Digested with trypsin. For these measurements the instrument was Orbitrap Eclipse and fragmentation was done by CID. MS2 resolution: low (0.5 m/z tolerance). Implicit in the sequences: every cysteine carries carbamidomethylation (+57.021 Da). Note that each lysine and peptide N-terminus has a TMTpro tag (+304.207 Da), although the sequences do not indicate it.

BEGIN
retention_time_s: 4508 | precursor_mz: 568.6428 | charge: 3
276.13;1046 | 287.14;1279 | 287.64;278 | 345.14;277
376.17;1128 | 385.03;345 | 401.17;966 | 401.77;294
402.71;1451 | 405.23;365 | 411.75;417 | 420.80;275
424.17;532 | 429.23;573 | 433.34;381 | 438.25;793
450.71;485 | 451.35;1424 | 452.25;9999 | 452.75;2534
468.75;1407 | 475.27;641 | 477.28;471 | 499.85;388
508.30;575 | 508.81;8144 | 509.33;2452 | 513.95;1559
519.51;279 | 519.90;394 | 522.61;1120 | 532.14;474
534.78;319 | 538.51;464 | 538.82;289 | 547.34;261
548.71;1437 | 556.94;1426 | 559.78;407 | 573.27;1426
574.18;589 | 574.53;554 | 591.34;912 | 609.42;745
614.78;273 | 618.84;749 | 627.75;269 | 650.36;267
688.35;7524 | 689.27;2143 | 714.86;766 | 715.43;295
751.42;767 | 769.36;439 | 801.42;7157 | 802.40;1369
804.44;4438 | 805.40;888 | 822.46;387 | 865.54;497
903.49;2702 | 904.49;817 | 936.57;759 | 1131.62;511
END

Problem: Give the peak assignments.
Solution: 452.25 (b6²⁺); 688.35 (y6); 801.42 (y7); 804.44 (b5); 903.49 (b6); 689.27 (y6 iso1); 402.71 (b5²⁺); 556.94 (y10-H2O²⁺); 573.27 (y5); 802.40 (y7 iso1); 287.14 (y5²⁺); 276.13 (y2); 401.17 (y7²⁺); 805.40 (b5 iso1); 904.49 (b6 iso1); 714.86 (b11²⁺); 475.27 (b2); 574.18 (y5 iso1); 508.30 (y9²⁺); 1131.62 (b8); 450.71 (y8²⁺); 405.23 (y3); 614.78 (b9²⁺); 650.36 (b10²⁺)

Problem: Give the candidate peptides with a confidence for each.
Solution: GLVDDVIDPAETR, 99%

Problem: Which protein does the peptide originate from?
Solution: Acetyl-coenzyme A carboxyl transferase alpha chain (KY5_5712, A0A291QG11), residues 494 to 506.

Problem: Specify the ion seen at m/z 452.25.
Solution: m/z: 452.25 | Ion: b6²⁺ | Description: the first 6 residues (GLVDDV), charge 2+

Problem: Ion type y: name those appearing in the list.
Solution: y2, y3, y5, y6, y7, y8 and y9.

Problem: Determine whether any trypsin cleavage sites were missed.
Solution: Zero missed sites.